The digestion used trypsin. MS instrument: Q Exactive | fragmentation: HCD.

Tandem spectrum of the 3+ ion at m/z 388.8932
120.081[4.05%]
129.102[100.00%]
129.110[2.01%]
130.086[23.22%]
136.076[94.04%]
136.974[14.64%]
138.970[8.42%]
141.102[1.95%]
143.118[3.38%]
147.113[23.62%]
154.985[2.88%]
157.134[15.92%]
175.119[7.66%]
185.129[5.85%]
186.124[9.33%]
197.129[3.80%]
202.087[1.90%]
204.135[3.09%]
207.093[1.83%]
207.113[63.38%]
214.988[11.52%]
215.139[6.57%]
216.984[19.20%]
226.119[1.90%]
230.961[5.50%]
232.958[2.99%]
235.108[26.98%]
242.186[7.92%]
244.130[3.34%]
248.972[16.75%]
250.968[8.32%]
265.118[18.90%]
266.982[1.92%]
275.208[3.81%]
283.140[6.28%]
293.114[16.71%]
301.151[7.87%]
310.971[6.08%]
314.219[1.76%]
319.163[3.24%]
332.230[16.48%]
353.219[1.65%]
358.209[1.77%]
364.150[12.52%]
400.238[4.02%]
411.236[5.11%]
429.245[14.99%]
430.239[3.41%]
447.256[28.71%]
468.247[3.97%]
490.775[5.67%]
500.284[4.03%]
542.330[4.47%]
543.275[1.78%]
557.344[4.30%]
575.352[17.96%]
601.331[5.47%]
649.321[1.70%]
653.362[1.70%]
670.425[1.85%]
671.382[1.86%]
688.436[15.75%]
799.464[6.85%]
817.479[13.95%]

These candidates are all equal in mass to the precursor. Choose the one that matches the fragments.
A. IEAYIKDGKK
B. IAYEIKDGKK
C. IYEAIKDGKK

It's B: IAYEIKDGKK.

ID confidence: 99%
Peak labels: y(1) at 147.113; y(2) at 275.208; y(3) at 332.230; y(4) at 447.256; y(5) at 575.352; y(6) at 688.436; y(7) at 817.479; y(8)++ at 490.775; b(2) at 185.129; y(1)-H2O at 129.102; y(1)-NH3 at 130.086; y(3)-H2O at 314.219; y(4)-H2O at 429.245; y(5)-H2O at 557.344; y(6)-H2O at 670.425; y(7)-H2O at 799.464; y(7)-H2O++ at 400.238; a(2) at 157.134; internal-KDG at 301.151; internal-AYE at 364.150; imm(Y) at 136.076